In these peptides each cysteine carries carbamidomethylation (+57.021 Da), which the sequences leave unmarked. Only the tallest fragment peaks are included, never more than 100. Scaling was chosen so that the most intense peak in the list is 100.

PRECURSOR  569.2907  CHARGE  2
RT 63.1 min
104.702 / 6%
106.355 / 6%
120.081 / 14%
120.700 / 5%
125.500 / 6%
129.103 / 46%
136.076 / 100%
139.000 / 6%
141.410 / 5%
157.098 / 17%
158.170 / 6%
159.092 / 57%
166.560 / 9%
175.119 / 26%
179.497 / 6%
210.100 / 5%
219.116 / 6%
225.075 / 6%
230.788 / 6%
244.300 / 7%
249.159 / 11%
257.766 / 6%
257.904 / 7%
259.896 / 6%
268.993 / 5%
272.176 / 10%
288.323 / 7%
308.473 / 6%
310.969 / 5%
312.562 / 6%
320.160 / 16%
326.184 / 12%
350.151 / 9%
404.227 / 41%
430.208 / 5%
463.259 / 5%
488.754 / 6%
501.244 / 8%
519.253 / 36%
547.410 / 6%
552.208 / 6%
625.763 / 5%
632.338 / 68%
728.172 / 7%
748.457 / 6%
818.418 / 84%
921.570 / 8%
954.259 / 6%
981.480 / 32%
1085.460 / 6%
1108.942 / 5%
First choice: (carb)-LYWIDTQR - 0.99
PTMs: carbamylation on the N-terminus
Mass error: +4.7 ppm
Explained intensity: 68%
Backbone bonds with an ion: 6 of 7
Organism: Homo sapiens
Measured neutral mass: 1136.567 Da
Stretches of unproven order: T6-Q7
Explained peaks:
y(1) +R	175.119
y(3) +TQ	404.227
y(4) +D	519.253
y(5) +I	632.338
y(6) +W	818.418
y(7) +Y	981.480
b(1) +(carb)-L	157.098
b(2) +Y	320.160
y(4)-H2O	501.244
a(1)	129.103
int. YW	350.151
Imm-Y	136.076
Imm-W	159.092

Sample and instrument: The sample originates from Homo sapiens. Recorded for this sample: clinical group: histologically normal; time: adult; material: kidney; extract: basic reversed-phase peptide fractionation; method: basic reversed-phase fractionation, LTQ Orbitrap Velos; fraction: 15. Protease: trypsin. Fragmented by HCD.